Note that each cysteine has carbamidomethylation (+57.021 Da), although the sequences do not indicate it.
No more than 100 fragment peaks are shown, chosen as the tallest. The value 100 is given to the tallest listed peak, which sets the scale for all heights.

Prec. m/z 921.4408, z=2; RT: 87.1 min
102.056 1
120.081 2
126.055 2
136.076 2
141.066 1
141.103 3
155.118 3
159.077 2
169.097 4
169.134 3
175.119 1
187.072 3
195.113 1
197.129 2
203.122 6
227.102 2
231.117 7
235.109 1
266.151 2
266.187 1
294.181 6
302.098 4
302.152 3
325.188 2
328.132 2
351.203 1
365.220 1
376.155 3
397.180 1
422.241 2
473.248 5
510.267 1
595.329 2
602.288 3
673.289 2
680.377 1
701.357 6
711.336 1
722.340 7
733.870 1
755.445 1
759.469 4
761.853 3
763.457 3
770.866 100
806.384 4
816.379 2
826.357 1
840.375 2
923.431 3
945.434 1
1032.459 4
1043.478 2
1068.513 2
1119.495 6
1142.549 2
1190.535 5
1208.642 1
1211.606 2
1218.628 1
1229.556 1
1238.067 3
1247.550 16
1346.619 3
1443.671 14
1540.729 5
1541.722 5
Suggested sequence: VMAPPVGASSEDVEGGPSR (almost certain)
Mods: none
Chemical formula: C76H124N22O29S
Calculated monoisotopic mass: 1840.8625 Da
Precursor error: +2.5 ppm
Species: Homo sapiens
Neutral mass: 1840.867 Da
Order taken from the database: V1-M2, G15-S18
Annotation: immonium E (102.056) | AS-18 internal (141.066) | AP-28 internal (141.103) | AS internal (159.077) | AP internal (169.097) | PV-28 internal (169.134) | y1 (175.119) | EG internal (187.072) | PP internal (195.113) | PV internal (197.129) | a2 (203.122) | b2 (231.117) | APP internal (266.151) | PPV internal (294.181) | b3 (302.152) | PVGA internal (325.188) | PPVG internal (351.203) | APPV internal (365.220) | PPVGA internal (422.241) | y5 (473.248) | b6 (595.329) | y6 (602.288) | y7 (701.357) | y15^2+ (722.340) | y16-18^2+ (761.853) | y16^2+ (770.866) | y17^2+ (806.384) | y8 (816.379) | y9 (945.434) | y10 (1032.459) | y11 (1119.495) | y12 (1190.535) | y13 (1247.550) | y14 (1346.619) | y15 (1443.671) | y16 (1540.729) | y16 iso1 (1541.722)

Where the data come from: In terms of species, the sample is from Homo sapiens. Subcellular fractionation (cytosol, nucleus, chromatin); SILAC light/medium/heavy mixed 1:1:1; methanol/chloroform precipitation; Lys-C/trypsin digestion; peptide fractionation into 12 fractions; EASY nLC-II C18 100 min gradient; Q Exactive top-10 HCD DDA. Fragmentation type: HCD.